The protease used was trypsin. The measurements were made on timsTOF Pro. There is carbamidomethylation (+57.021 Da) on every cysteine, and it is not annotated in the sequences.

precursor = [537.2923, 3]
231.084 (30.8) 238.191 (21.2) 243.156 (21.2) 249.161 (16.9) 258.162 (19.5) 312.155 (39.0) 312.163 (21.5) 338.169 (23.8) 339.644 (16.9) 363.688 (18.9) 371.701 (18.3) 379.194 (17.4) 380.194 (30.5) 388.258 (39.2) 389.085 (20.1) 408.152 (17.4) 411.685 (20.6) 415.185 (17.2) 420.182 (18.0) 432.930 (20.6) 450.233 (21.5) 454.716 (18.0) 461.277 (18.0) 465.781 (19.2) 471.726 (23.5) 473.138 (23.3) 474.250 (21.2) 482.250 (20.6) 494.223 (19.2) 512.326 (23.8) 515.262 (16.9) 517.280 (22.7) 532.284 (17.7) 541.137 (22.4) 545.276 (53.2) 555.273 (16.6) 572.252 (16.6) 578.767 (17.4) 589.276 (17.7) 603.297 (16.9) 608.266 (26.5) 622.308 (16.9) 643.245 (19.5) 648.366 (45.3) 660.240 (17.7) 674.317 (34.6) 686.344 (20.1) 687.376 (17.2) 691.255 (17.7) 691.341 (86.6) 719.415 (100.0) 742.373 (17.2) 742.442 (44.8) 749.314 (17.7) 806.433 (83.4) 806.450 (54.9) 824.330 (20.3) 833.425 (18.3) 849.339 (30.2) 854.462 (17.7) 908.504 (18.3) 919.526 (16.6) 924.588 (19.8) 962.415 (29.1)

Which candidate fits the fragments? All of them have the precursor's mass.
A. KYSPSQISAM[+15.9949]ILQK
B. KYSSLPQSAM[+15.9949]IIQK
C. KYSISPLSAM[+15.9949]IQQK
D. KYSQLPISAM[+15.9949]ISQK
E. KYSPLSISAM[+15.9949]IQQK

KYSPSQISAM[+15.9949]ILQK, listed as A. The matched b and y ions number 8 for A, 6 for B, 1 for C, 1 for D and 1 for E.

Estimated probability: 99%
Fragment assignments: 388.258 is y3; 648.366 is y5; 719.415 is y6; 806.450 is y7; 919.526 is y8; 379.194 is b3; 691.341 is b6; 555.273 is b10(2+); 742.442 is y7-CH4SO; 545.276 is b5-H2O; 674.317 is b6-NH3; 603.297 is b11-NH3(2+)